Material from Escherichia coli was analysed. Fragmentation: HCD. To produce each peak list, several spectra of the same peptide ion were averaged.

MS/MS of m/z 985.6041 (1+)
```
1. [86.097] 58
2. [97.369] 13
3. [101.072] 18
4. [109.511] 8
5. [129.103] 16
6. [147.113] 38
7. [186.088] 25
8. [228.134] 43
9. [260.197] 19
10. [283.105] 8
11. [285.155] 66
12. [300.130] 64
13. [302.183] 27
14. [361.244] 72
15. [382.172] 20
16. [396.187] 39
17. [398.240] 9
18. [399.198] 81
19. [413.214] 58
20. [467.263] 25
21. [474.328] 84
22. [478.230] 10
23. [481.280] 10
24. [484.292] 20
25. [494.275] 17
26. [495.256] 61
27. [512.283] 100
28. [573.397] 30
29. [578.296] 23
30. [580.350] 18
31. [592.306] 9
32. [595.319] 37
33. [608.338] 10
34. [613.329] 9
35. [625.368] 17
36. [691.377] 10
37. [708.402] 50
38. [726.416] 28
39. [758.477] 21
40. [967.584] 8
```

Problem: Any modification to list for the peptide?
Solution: Negative.

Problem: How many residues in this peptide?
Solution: The peptide has 9 residues.

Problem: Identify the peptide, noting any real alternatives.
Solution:
  INGQVITIK: very high, 99%

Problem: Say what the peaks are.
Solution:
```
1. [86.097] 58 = immonium L/I
2. [97.369] 13 = ?
3. [101.072] 18 = immonium Q
4. [109.511] 8 = ?
5. [129.103] 16 = y1-H2O
6. [147.113] 38 = y1
7. [186.088] 25 = internal GQ
8. [228.134] 43 = b2
9. [260.197] 19 = y2
10. [283.105] 8 = ?
11. [285.155] 66 = b3
12. [300.130] 64 = internal NGQ
13. [302.183] 27 = ?
14. [361.244] 72 = y3
15. [382.172] 20 = ?
16. [396.187] 39 = b4-NH3
17. [398.240] 9 = internal GQVI
18. [399.198] 81 = internal NGQV
19. [413.214] 58 = b4
20. [467.263] 25 = ?
21. [474.328] 84 = y4
22. [478.230] 10 = ?
23. [481.280] 10 = ?
24. [484.292] 20 = a5
25. [494.275] 17 = b5-H2O
26. [495.256] 61 = b5-NH3
27. [512.283] 100 = b5
28. [573.397] 30 = y5
29. [578.296] 23 = ?
30. [580.350] 18 = ?
31. [592.306] 9 = ?
32. [595.319] 37 = ?
33. [608.338] 10 = b6-NH3
34. [613.329] 9 = ?
35. [625.368] 17 = b6
36. [691.377] 10 = ?
37. [708.402] 50 = b7-H2O
38. [726.416] 28 = b7
39. [758.477] 21 = y7
40. [967.584] 8 = precursor-H2O
```

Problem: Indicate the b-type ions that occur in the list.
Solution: b2, b3, b4, b5, b6 and b7.

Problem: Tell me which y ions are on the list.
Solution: y1, y2, y3, y4, y5 and y7.